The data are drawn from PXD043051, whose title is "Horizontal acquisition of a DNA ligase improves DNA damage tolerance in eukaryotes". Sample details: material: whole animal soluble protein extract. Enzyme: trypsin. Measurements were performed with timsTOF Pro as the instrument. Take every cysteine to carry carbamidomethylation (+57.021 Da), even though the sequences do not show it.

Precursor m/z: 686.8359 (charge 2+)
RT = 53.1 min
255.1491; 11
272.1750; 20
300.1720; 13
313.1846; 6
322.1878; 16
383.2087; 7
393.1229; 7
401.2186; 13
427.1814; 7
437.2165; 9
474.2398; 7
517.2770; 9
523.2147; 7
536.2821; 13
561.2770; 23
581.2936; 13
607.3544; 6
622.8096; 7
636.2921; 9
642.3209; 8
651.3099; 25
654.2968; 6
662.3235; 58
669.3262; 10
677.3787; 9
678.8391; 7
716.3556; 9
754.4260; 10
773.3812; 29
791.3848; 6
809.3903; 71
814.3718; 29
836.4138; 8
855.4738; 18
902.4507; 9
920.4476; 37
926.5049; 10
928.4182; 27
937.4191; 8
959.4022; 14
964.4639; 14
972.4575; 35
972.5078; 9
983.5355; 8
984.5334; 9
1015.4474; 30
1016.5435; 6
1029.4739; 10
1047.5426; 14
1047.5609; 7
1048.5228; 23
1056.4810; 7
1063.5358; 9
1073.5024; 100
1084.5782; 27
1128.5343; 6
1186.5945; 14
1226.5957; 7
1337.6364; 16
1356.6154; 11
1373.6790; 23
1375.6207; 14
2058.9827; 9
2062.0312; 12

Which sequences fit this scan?
WLTYFTSGQNR (firm)

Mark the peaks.
y4 = 474.2398, y5 = 561.2770, y6 = 662.3235, y7 = 809.3903, y8 = 972.4575, y9 = 1073.5024, y10 = 1186.5945, b2 = 300.1720, b3 = 401.2186, y7-H2O = 791.3848, y9-NH3 = 1056.4810, b3-H2O = 383.2087, a2 = 272.1750

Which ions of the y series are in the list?
y4, y5, y6, y7, y8, y9 and y10.

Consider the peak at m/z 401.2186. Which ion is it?
The ion observed at m/z 401.2186 is b3. It represents the first 3 residues (WLT), charge 1+.

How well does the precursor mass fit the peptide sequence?
Taking 686.8359 as the calculated m/z, the error equals +0.1 ppm.

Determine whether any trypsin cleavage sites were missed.
None.